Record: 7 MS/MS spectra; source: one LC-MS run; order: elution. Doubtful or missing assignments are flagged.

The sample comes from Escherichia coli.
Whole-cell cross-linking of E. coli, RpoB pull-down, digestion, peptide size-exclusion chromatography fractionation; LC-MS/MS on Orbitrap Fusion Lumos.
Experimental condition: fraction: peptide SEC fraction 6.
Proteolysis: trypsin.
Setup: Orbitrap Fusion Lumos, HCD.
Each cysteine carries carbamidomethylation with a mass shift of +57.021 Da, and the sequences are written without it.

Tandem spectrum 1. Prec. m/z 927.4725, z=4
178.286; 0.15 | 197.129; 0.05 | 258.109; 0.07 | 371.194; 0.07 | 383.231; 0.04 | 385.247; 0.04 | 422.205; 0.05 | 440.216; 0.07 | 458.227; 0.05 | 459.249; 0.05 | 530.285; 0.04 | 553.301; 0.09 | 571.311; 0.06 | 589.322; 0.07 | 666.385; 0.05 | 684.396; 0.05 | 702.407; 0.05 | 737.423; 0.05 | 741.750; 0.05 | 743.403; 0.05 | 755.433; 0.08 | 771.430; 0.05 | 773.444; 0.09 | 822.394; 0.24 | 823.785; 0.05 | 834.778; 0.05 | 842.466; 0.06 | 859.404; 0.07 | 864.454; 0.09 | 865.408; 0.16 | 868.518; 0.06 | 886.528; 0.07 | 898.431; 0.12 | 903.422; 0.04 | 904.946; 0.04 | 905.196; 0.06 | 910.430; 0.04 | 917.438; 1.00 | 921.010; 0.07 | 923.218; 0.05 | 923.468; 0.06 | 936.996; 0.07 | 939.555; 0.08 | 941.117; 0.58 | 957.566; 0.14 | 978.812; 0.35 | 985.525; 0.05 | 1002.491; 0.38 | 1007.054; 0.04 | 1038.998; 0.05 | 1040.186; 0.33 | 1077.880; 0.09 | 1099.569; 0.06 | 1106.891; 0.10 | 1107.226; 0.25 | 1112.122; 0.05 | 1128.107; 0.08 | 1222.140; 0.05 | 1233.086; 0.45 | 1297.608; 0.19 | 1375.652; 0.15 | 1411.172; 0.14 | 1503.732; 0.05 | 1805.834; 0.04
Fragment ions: 459.249 [y3] | 530.285 [y4] | 771.430 [y6] | 842.466 [y7] | 985.525 [y8] | 1099.569 [y9] | 1805.834 [y15] | 903.422 [y15(2+)] | 1038.998 [y17(2+)] | 1233.086 [y20(2+)] | 822.394 [y20(3+)] | 1297.608 [y21(2+)] | 865.408 [y21(3+)] | 898.431 [y22(3+)] | 1375.652 [y23(2+)] | 917.438 [y23(3+)] | 1411.172 [y24(2+)] | 941.117 [y24(3+)] | 978.812 [y25(3+)] | 1002.491 [y26(3+)] | 1040.186 [y27(3+)] | 1077.880 [y28(3+)] | 1106.891 [y29(3+)] | 589.322 [b6] | 702.407 [b7] | 773.444 [b8] | 886.528 [b9] | 957.566 [b10] | 258.109 [b3-H2O] | 371.194 [b4-H2O] | 458.227 [b5-H2O] | 571.311 [b6-H2O] | 684.396 [b7-H2O] | 755.433 [b8-H2O] | 868.518 [b9-H2O] | 939.555 [b10-H2O] | 923.218 [parent-NH3(4+)] | 385.247 [internal SILA] | 923.468 [parent-NH3(4+) iso1] | 1107.226 [y29(3+) iso1]
Top candidate: TSSLSILAIAGVEPYQE[+14.0157]KPGEEYMNE[+14.0157]AQLAHFR [65%]; TSSLSILAIAGVEPYQEK[+14.0157]PGEEYMNE[+14.0157]AQLAHFR [10%]; TSSLSILAIAGVEPYQEKPGEE[+14.0157]YMNE[+14.0157]AQLAHFR [5%]; TSSLSILAIAGVEPYQEKPGE[+14.0157]EYMNE[+14.0157]AQLAHFR [5%]
Too few site-determining ions to place the modification firmly.
Source protein: RNA polymerase-binding transcription factor DksA (dksA, P0ABS3)

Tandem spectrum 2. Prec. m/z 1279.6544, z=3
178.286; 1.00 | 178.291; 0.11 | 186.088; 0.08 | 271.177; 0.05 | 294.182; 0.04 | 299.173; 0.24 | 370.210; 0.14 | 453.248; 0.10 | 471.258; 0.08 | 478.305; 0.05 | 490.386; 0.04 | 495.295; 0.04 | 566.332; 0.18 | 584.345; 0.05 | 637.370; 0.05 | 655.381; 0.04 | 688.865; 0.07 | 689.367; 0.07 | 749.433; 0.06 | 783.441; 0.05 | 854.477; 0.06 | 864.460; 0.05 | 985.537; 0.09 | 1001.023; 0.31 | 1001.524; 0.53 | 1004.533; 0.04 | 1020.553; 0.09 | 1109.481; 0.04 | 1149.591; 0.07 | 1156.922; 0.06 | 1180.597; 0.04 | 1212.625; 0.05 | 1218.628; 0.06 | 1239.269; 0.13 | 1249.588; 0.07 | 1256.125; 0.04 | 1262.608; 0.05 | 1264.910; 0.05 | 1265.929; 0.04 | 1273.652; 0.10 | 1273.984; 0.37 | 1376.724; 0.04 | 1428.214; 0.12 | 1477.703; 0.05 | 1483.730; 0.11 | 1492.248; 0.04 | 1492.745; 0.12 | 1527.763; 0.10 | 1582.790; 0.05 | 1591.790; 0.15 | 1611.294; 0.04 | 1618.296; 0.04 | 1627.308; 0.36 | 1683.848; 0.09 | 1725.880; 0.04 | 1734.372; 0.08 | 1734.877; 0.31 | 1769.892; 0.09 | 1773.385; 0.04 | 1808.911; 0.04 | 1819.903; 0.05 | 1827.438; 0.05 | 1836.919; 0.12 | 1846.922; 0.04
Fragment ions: 294.182 [y2] | 478.305 [y4] | 749.433 [y6] | 864.460 [y7] | 1020.553 [y9] | 1149.591 [y10] | 1376.724 [y12] | 688.865 [y12(2+)] | 1001.023 [y18(2+)] | 1428.214 [y26(2+)] | 1492.248 [y27(2+)] | 1527.763 [y28(2+)] | 1591.790 [y29(2+)] | 1627.308 [y30(2+)] | 1683.848 [y31(2+)] | 1734.372 [y32(2+)] | 1769.892 [y33(2+)] | 186.088 [b2] | 299.173 [b3] | 370.210 [b4] | 471.258 [b5] | 584.345 [b6] | 655.381 [b7] | 783.441 [b8] | 854.477 [b9] | 1836.919 [b18] | 1483.730 [y27-NH3(2+)] | 1582.790 [y29-H2O(2+)] | 1618.296 [y30-H2O(2+)] | 453.248 [b5-H2O] | 566.332 [b6-H2O] | 637.370 [b7-H2O] | 1819.903 [b18-NH3] | 271.177 [a3] | 1808.911 [a18] | 1273.652 [parent-H2O(3+)] | 1273.984 [parent-NH3(3+)] | 689.367 [y12(2+) iso1] | 1001.524 [y18(2+) iso1] | 1492.745 [y27(2+) iso1] | 1734.877 [y32(2+) iso1]
Top candidate: NALATIAQAQEESLGD[-18.0106]NKPADDLLNLEGVDRDLAFK [15%]; NALATIAQAQEES[-18.0106]LGDNKPADDLLNLEGVDRDLAFK [10%]; NALATIAQAQE[-18.0106]ESLGDNKPADDLLNLEGVDRDLAFK [10%]; NALATIAQAQEE[-18.0106]SLGDNKPADDLLNLEGVDRDLAFK [10%]
Too few site-determining ions to place the modification firmly.

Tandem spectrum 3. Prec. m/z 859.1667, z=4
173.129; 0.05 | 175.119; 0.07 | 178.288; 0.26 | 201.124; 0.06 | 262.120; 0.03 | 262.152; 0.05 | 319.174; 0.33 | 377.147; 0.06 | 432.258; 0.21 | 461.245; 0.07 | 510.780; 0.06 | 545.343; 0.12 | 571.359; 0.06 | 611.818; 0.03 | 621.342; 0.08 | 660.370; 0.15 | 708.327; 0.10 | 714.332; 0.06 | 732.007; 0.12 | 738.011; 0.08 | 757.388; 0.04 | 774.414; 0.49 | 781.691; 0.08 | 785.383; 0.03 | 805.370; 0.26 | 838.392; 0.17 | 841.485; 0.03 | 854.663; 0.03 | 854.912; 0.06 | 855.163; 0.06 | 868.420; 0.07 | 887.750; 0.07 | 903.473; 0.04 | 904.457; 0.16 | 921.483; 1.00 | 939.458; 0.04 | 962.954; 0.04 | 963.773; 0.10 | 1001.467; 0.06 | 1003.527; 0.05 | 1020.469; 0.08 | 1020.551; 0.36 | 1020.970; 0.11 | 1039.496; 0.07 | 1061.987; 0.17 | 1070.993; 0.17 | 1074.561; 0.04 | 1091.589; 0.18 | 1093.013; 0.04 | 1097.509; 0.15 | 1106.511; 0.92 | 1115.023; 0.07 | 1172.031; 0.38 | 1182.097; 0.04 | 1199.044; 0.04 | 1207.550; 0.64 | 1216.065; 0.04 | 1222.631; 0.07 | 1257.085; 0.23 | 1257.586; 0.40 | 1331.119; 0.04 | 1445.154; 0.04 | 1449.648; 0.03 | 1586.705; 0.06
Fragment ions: 175.119 [y1] | 262.152 [y2] | 319.174 [y3] | 432.258 [y4] | 545.343 [y5] | 660.370 [y6] | 774.414 [y7] | 921.483 [y8] | 461.245 [y8(2+)] | 1020.551 [y9] | 510.780 [y9(2+)] | 1091.589 [y10] | 1222.631 [y11] | 611.818 [y11(2+)] | 201.124 [b2] | 1449.648 [b14] | 1586.705 [b15] | 962.954 [b19(2+)] | 1020.469 [b20(2+)] | 1070.993 [b21(2+)] | 714.332 [b21(3+)] | 1106.511 [b22(2+)] | 738.011 [b22(3+)] | 1172.031 [b23(2+)] | 781.691 [b23(3+)] | 1207.550 [b24(2+)] | 805.370 [b24(3+)] | 1257.085 [b25(2+)] | 838.392 [b25(3+)] | 1445.154 [b28(2+)] | 963.773 [b28(3+)] | 1001.467 [b29(3+)] | 757.388 [y7-NH3] | 903.473 [y8-H2O] | 904.457 [y8-NH3] | 1003.527 [y9-NH3] | 1074.561 [y10-NH3] | 1061.987 [b21-H2O(2+)] | 1097.509 [b22-H2O(2+)] | 1199.044 [b24-NH3(2+)] | 173.129 [a2] | 854.663 [parent-H2O(4+)] | 854.912 [parent-NH3(4+)] | 262.120 [internal FN] | 377.147 [internal FND] | 855.163 [parent-NH3(4+) iso1] | 1020.970 [b20(2+) iso1] | 1257.586 [b25(2+) iso1]
Top candidate: SLEAN[-17.0265]NGHDGTWIAHPGLADTAMAVFNDILGSR [35%]; SLEANN[-17.0265]GHDGTWIAHPGLADTAMAVFNDILGSR [35%]
Too few site-determining ions to place the modification firmly.

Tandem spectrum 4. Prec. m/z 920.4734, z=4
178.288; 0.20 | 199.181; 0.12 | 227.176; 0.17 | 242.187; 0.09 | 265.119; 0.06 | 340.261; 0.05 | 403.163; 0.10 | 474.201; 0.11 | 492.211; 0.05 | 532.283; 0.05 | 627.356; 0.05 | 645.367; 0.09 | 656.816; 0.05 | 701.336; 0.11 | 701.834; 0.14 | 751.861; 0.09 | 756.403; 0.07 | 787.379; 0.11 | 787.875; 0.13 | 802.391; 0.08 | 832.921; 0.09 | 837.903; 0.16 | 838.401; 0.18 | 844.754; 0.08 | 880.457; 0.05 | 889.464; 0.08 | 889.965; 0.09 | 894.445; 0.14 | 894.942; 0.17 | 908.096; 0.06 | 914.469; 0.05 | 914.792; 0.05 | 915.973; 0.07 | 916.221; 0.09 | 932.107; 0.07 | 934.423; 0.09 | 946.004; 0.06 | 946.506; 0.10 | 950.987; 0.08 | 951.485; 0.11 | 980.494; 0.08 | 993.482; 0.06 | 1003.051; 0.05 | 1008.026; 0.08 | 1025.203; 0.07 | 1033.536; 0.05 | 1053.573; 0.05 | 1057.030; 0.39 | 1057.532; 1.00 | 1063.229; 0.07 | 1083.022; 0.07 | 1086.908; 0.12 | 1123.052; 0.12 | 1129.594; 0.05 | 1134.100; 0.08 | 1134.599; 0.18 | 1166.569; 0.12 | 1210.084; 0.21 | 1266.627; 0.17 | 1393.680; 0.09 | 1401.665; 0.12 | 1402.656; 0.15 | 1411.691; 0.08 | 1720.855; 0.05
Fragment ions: 934.423 [y8] | 1402.656 [y12] | 701.834 [y12(2+)] | 787.875 [y14(2+)] | 838.401 [y15(2+)] | 894.942 [y16(2+)] | 951.485 [y17(2+)] | 1008.026 [y18(2+)] | 1134.599 [y21(2+)] | 1063.229 [y29(3+)] | 1086.908 [y30(3+)] | 1129.594 [y31(3+)] | 492.211 [b4] | 656.816 [b11(2+)] | 1411.691 [b12] | 832.921 [b15(2+)] | 889.464 [b16(2+)] | 946.004 [b17(2+)] | 403.163 [b3-H2O] | 474.201 [b4-H2O] | 1393.680 [b12-H2O] | 880.457 [b16-H2O(2+)] | 265.119 [a2] | 915.973 [parent-H2O(4+)] | 916.221 [parent-NH3(4+)] | 199.181 [internal LL-CO] | 227.176 [internal LL] | 340.261 [internal LLL] | 889.965 [b16(2+) iso1] | 946.506 [b17(2+) iso1]
Top candidate: EYQAIEQLAEHVPGVLLLTATPEQ[+0.9840]LGMESHFAR [30%]; EYQAIEQLAEHVPGVLLLTATPEQLGMESHFAR isolated at M+1 [30%]
Deamidation and a 13C precursor both add about 1 Da.

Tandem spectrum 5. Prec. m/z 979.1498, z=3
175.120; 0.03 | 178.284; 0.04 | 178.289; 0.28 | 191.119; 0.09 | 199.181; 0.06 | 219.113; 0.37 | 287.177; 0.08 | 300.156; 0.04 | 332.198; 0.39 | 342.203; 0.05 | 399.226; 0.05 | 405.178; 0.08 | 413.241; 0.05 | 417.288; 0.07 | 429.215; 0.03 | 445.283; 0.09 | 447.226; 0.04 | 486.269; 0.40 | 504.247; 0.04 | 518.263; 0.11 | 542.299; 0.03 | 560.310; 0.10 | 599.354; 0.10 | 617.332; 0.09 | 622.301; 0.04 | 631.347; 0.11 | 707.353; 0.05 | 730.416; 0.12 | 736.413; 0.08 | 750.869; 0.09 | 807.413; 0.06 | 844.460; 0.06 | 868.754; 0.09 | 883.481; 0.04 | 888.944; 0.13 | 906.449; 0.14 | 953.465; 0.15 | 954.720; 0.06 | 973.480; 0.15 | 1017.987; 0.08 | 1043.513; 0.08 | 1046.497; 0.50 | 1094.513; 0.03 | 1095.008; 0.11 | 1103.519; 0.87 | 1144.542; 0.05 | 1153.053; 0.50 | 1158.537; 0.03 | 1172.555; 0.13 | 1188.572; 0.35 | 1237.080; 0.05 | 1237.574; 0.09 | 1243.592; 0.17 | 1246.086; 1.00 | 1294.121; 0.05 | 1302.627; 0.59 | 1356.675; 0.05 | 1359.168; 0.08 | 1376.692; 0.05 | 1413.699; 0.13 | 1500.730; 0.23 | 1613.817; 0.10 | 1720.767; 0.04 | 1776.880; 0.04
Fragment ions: 175.120 [y1] | 486.269 [y4] | 599.354 [y5] | 736.413 [y6] | 883.481 [y7] | 1043.513 [y8] | 1172.555 [y9] | 1243.592 [y10] | 622.301 [y10(2+)] | 1356.675 [y11] | 1413.699 [y12] | 707.353 [y12(2+)] | 1500.730 [y13] | 750.869 [y13(2+)] | 1613.817 [y14] | 807.413 [y14(2+)] | 1776.880 [y15] | 888.944 [y15(2+)] | 953.465 [y16(2+)] | 1017.987 [y17(2+)] | 1046.497 [y18(2+)] | 1103.519 [y19(2+)] | 1153.053 [y20(2+)] | 1188.572 [y21(2+)] | 1246.086 [y22(2+)] | 1302.627 [y23(2+)] | 868.754 [y23(3+)] | 1359.168 [y24(2+)] | 906.449 [y24(3+)] | 219.113 [b2] | 332.198 [b3] | 445.283 [b4] | 560.310 [b5] | 631.347 [b6] | 730.416 [b7] | 844.460 [b8] | 1094.513 [y19-H2O(2+)] | 1095.008 [y19-NH3(2+)] | 1144.542 [y20-NH3(2+)] | 1237.080 [y22-H2O(2+)] | 1237.574 [y22-NH3(2+)] | 1294.121 [y23-NH3(2+)] | 542.299 [b5-H2O] | 191.119 [a2] | 417.288 [a4] | 973.480 [parent-NH3(3+)] | 300.156 [internal IDA] | 342.203 [internal IID] | 399.226 [internal IDAV] | 413.241 [internal AIID]
Top candidate: FAIIDAVNGEEYLSGLAECFHLPE[+14.0157]AR [85%]
Explained intensity: 89%; Source protein: Acetate kinase (ackA, P0A6A5)

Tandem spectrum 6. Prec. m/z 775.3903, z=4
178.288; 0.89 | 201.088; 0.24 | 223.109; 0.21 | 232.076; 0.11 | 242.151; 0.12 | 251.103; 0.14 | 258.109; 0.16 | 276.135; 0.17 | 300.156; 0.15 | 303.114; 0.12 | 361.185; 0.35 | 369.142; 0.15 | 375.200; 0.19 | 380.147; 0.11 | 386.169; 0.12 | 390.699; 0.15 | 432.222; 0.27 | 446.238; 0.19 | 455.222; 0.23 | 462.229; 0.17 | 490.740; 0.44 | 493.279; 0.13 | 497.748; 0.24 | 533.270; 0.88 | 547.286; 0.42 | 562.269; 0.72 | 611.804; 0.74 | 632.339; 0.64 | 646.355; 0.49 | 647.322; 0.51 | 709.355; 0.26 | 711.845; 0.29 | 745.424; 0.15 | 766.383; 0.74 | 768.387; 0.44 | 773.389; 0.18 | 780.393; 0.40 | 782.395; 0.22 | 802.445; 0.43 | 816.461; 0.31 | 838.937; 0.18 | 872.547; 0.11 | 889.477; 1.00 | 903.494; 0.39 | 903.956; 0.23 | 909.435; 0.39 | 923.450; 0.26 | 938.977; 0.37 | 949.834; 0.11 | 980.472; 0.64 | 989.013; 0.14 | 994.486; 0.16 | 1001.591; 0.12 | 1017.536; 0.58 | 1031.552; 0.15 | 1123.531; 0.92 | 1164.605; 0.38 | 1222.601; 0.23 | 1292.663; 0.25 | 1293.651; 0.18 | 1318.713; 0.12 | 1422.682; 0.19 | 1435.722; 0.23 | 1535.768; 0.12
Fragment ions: 361.185 [y3] | 432.222 [y4] | 533.270 [y5] | 632.339 [y6] | 745.424 [y7] | 802.445 [y8] | 889.477 [y9] | 1017.536 [y10] | 1164.605 [y11] | 1292.663 [y12] | 1435.722 [y13] | 782.395 [y14(2+)] | 838.937 [y15(2+)] | 938.977 [y17(2+)] | 493.279 [b4] | 709.355 [b6] | 780.393 [b7] | 390.699 [b7(2+)] | 923.450 [b8] | 462.229 [b8(2+)] | 994.486 [b9] | 497.748 [b9(2+)] | 1123.531 [b10] | 562.269 [b10(2+)] | 1222.601 [b11] | 611.804 [b11(2+)] | 647.322 [b12(2+)] | 1422.682 [b13] | 711.845 [b13(2+)] | 1535.768 [b14] | 768.387 [b14(2+)] | 773.389 [y14-H2O(2+)] | 201.088 [internal EA] | 242.151 [internal IQ] | 258.109 [internal AGE] | 276.135 [internal QF] | 300.156 [internal AEV]
Top candidate: HEIISEAE[+14.0157]AEVAEIQE[+14.0157]QFQSGLVTAGER [45%]; HEIISEAEAE[+14.0157]VAEIQE[+14.0157]QFQSGLVTAGER [45%]
Too few site-determining ions to place the modification firmly.
Source protein: DNA-directed RNA polymerase subunit beta' (rpoC, P0A8T8)

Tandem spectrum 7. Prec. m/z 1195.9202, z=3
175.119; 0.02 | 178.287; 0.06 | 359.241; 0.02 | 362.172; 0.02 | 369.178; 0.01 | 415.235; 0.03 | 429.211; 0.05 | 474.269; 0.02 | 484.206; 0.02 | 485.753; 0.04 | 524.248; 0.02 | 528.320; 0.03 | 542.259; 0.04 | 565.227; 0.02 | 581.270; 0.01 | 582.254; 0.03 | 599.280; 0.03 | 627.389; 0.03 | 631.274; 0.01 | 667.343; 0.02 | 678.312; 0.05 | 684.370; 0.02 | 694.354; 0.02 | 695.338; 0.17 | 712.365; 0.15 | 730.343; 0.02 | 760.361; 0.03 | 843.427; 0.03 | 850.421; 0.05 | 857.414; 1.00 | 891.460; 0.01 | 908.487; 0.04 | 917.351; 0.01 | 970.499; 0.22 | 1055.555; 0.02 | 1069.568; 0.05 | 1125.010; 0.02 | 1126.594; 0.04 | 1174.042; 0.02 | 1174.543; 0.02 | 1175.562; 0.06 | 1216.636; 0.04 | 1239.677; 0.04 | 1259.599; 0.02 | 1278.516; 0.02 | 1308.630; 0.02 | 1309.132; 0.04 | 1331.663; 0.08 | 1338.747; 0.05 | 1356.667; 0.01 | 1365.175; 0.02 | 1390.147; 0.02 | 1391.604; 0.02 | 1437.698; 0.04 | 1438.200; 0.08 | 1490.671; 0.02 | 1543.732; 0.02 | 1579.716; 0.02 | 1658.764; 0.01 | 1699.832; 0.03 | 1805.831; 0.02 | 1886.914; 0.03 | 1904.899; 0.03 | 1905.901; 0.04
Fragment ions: nothing assigned
Top candidate: no peptide assigned